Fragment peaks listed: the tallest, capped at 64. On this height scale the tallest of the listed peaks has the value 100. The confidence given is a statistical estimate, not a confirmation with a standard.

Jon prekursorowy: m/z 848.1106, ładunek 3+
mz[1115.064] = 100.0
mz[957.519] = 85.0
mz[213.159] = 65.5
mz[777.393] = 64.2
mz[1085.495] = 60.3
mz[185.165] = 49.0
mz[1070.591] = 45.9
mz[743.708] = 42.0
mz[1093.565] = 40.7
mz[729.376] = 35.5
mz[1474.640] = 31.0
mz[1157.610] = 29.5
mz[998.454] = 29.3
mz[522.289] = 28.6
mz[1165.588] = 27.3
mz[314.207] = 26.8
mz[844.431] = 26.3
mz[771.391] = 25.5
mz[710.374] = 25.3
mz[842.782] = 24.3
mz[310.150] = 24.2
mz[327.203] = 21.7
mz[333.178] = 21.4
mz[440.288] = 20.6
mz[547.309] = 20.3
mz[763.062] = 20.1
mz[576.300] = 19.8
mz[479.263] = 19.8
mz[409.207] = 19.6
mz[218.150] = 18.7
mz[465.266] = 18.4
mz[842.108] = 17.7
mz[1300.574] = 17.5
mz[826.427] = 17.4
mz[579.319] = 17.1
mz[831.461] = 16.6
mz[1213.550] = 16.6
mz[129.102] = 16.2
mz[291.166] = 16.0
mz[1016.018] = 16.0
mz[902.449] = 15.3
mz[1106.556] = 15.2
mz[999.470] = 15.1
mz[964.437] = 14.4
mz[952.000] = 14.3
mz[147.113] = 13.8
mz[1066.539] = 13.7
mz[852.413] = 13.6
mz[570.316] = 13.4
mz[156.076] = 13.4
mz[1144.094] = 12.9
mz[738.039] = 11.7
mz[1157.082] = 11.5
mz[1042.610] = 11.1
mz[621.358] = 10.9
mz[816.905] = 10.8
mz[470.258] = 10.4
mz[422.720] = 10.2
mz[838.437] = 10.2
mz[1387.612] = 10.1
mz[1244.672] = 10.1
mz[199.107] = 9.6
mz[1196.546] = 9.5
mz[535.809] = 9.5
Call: VLTPTQVK(carb)NRPTSISWDGLDSGK
Match confidence: 90%
Formula: C110H180N32O37
Calculated mass: 2541.3187 Da
Share of listed intensity explained: 36%
Backbone bonds with an ion: 10 of 22
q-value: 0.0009
Protein match: Phosphatidylethanolamine-binding protein 1 (PEBP1, P30086)
Order not fixed by the main ion series: V1-L2, Q6-V7, N9-I14, S15-D17, G18-D20, S21-G22
Annotated peaks: 129.102 y1-H2O, 147.113 y1, 185.165 a2, 213.159 b2, 291.166 y3, 314.207 b3, 576.300 y6, 743.708 y20+++, 777.393 y21+++, 816.905 y15++, 842.108 precursor-H2O+++, 902.449 y16++, 964.437 y9, 1016.018 y18++, 1066.539 y19++, 1106.556 y20-NH3++, 1115.064 y20++, 1157.082 y21-NH3++, 1165.588 y21++

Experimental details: The origin of the sample is Homo sapiens. Sample conditions: material: colon biopsy tissue; clinical group: severe ulcerative colitis; treatment: none (no infliximab history). Proteolysis was carried out with trypsin. The fragmentation method was HCD, and the measurements were made on Orbitrap Exploris 480.